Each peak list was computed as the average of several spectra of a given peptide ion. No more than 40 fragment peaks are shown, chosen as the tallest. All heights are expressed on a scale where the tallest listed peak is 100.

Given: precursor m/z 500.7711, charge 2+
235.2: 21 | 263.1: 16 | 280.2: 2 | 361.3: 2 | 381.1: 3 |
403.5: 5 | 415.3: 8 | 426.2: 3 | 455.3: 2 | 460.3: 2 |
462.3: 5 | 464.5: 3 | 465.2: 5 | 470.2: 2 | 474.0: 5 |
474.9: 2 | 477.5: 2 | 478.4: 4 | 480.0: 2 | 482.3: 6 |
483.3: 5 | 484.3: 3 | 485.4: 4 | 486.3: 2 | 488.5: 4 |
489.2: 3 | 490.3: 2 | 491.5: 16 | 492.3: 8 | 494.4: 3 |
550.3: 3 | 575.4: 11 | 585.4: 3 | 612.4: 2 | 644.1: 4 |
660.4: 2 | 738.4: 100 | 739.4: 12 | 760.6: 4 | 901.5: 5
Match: VYYLDSLK
Assignment confidence: firm
Modifications: none; Elemental formula: C48H73N9O14; Calculated monoisotopic mass: 999.5277 Da; Protein: Uncharacterized WD repeat-containing protein C3D6.12 (SPBC3D6.12, P87177); Species: Schizosaccharomyces pombe; Order not fixed by the main ion series: D5-K8
Fragment annotation: 462.3 = y4, 575.4 = y5, 738.4 = y6, 901.5 = y7, 263.1 = b2, 426.2 = b3, 235.2 = a2, 491.5 = p-H2O++, 739.4 = y6 isotope

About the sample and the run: The sample analysed here came from Schizosaccharomyces pombe. Fragmentation was carried out by CID. Fragment masses are of low resolution, good to about 0.5 m/z.